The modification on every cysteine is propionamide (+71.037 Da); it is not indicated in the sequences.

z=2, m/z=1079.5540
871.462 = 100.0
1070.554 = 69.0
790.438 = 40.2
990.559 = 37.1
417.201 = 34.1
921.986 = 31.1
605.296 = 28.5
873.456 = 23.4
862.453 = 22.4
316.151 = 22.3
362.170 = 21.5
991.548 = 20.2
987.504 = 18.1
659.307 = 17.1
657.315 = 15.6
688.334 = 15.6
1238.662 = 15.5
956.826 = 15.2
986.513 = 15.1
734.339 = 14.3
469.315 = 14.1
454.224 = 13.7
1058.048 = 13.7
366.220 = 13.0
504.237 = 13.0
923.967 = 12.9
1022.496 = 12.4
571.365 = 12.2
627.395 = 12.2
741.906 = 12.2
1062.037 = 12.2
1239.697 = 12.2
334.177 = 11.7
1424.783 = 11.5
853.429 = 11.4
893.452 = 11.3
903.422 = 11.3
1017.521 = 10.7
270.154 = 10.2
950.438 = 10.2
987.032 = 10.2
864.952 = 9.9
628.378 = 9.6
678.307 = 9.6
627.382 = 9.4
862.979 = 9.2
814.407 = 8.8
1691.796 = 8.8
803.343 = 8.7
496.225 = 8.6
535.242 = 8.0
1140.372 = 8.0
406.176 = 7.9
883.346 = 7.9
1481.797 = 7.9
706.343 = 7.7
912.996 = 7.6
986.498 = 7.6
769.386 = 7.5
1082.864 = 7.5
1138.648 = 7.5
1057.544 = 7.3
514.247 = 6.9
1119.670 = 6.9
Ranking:
1. SVETPYGSVTFTVYGTPKPK (firm, 99%)
Modified residues: none | Chemical formula: C100H152N22O31 | Calculated monoisotopic mass: 2157.0994 Da | Matched intensity: 54% | Backbone bonds with an ion: 11 of 19 | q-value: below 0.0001 | Source protein: Protein NDRG2 (NDRG2, Q9UN36) | Organism: Homo sapiens | Residues the ladder does not order: S1-V2, S8-V9, T10-F11, T12-V13, G15-T16, P17-K20
Identified fragments: b_3 316.151; int. TPY 362.170; b_4 417.201; y_4 469.315; b_5 514.247; int. PYGSVT 605.296; y_6 627.382; b_6-H2O 659.307; a_7 706.343; b_7 734.339; y_7 790.438; b_8-H2O 803.343; y_15-NH3²⁺ 814.407; y_16-H2O²⁺ 862.453; y_16²⁺ 871.462; y_17-H2O²⁺ 912.996; y_17²⁺ 921.986; y_18²⁺ 986.513; y_9 990.559; parent-H2O²⁺ 1070.554; y_11 1238.662; y_13 1424.783; y_14 1481.797

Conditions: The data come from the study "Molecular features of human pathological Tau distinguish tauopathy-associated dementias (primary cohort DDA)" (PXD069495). Species of origin: Homo sapiens. Sample conditions: material: cerebral cortex; clinical group: chronic traumatic encephalopathy; extract: sarkosyl-insoluble fraction. Cleavage enzyme: trypsin. Data were collected on timsTOF Pro.